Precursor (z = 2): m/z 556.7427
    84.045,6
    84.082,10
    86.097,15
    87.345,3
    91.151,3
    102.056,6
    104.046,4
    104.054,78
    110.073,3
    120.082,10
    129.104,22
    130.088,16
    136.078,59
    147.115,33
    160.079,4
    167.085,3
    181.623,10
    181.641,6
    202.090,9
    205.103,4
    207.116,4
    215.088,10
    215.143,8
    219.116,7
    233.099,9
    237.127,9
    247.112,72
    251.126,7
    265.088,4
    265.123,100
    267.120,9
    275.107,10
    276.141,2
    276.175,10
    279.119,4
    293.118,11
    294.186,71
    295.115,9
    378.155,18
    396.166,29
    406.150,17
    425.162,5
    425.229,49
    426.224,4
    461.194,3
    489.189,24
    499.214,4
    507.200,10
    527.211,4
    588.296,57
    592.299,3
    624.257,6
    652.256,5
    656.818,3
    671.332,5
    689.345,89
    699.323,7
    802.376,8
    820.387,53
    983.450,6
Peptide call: EYMTYMFK (99%)
Modified residues: none | Molecular formula: C52H73N9O14S2 | Calculated monoisotopic mass: 1111.4718 Da | Intensity explained: 77% | Bond coverage: 7 of 7 | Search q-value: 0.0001 | Termini: one end was not made by the enzyme | Stretches of unproven order: none
Marked peaks: 147.115 y1 | 294.186 y2 | 425.229 y3 | 588.296 y4 | 689.345 y5 | 820.387 y6 | 983.450 y7 | 293.118 b2 | 129.104 y1-H2O | 130.088 y1-NH3 | 276.175 y2-H2O | 671.332 y5-H2O | 802.376 y6-H2O | 275.107 b2-H2O | 406.150 b3-H2O | 507.200 b4-H2O | 102.056 a1 | 265.123 a2 | 396.166 a3 | 205.103 int(MT-CO) | 215.088 int(MT-H2O) | 233.099 int(MT) | 251.126 int(MF-CO) | 267.120 int(YM-CO) | 279.119 int(MF) | 295.115 int(YM) | 527.211 int(MTYM) | 84.045 imm(E-H2O) | 84.082 imm(K-NH3) | 104.054 imm(M) | 120.082 imm(F) | 136.078 imm(Y)

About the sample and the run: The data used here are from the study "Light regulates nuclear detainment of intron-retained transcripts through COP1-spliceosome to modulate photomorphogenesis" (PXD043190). The sample originates from Arabidopsis thaliana. Sample conditions: genotype: DCS3 overexpression (HA tag); treatment: immunoprecipitation bait DCS3 (HA tag). Enzyme: trypsin. Fragmentation by HCD; spectra measured on Orbitrap Fusion.